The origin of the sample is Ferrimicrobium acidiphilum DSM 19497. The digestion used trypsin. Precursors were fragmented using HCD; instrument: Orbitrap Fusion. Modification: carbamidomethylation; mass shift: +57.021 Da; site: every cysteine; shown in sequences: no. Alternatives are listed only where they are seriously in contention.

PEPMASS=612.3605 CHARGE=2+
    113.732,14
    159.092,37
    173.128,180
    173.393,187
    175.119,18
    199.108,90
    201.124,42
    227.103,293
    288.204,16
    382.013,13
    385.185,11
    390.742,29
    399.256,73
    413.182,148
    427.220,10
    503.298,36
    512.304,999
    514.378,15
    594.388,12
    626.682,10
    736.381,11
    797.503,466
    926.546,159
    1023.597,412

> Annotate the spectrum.
W immonium	159.092
a2	173.128
y1	175.119
internal-PE-CO	199.108
b2	201.124
internal-PE	227.103
y2	288.204
y6-NH3 2+	390.742
y6 2+	399.256
internal-PEW	413.182
b4	427.220
y8-H2O 2+	503.298
y8 2+	512.304
y6	797.503
y7	926.546
y8	1023.597

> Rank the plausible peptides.
SLPEWPLILR - 99%

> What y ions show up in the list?
y1, y2, y6, y7 and y8.

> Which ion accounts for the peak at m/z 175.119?
At m/z 175.119 the ion is y1, which denotes the last residue (R), charge 1+.

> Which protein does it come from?
Ubiquinone/menaquinone biosynthesis C-methyltransferase UbiE (ubiE2, A0A0D8FUA6), residues 8 to 17.